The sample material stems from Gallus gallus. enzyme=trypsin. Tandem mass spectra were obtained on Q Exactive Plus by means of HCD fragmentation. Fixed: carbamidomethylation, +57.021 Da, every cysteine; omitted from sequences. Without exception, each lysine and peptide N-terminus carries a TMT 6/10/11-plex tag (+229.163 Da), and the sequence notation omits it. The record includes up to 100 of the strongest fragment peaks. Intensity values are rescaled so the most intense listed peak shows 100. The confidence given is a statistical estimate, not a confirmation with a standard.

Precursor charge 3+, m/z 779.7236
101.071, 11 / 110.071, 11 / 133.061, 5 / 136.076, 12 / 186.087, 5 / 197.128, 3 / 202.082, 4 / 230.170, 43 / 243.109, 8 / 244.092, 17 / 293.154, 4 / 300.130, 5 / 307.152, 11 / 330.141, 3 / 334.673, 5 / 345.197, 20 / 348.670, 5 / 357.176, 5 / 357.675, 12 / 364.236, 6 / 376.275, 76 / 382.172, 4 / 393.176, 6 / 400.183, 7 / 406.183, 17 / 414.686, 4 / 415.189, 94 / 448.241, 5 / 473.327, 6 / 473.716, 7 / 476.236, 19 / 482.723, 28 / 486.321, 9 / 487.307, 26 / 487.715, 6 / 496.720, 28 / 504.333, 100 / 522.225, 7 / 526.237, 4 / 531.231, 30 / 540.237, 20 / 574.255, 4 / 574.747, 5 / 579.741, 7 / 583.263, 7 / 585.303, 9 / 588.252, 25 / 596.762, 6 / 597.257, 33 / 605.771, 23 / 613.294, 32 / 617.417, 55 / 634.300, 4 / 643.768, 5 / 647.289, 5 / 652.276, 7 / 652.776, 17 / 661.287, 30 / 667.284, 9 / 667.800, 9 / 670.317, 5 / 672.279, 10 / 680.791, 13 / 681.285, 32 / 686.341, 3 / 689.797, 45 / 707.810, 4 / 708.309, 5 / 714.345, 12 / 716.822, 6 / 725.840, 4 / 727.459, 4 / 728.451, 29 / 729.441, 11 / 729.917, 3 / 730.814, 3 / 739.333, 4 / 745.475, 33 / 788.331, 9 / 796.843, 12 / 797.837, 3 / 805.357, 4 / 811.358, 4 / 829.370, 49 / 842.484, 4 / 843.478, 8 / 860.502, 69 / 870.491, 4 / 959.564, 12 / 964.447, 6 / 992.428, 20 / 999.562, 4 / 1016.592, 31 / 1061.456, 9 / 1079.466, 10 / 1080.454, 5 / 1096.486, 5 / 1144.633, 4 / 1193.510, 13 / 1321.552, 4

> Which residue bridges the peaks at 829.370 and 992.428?
The residue matching the gap of 163.058 is tyrosine (Y), residue mass 163.063.

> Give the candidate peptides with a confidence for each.
1. DMHTDYSNQGVDQLQK (99%)

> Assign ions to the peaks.
y1 376.28 | y2 504.33 | y3 617.42 | y4 745.48 | y5 860.50 | y6 959.56 | y7 1016.59 | b1 345.20 | b2 476.24 | b3 613.29 | b3++ 307.15 | b4 714.35 | b4++ 357.68 | b5 829.37 | b5++ 415.19 | b6 992.43 | b6++ 496.72 | b7 1079.47 | b7++ 540.24 | b8 1193.51 | b8++ 597.26 | b9++ 661.29 | b10++ 689.80 | b11++ 739.33 | b12++ 796.84 | y2-H2O 486.32 | y2-NH3 487.31 | y4-NH3 728.45 | y5-H2O 842.48 | y5-NH3 843.48 | y7-NH3 999.56 | b4-H2O++ 348.67 | b5-H2O 811.36 | b5-H2O++ 406.18 | b6-H2O++ 487.72 | b7-H2O 1061.46 | b7-H2O++ 531.23 | b8-H2O++ 588.25 | b9-H2O++ 652.28 | b9-NH3++ 652.78 | b10-H2O++ 680.79 | b10-NH3++ 681.29 | b11-NH3++ 730.81 | b12-NH3++ 788.33 | a2 448.24 | a3 585.30 | internal QG 186.09 | internal SN 202.08 | internal NQ 243.11 | internal DQ 244.09 | internal NQG 300.13 | internal SNQ 330.14 | internal DQL 357.18 | internal QGVD 400.18 | Q immonium 101.07 | H immonium 110.07 | Y immonium 136.08 | cleaved tag 230.17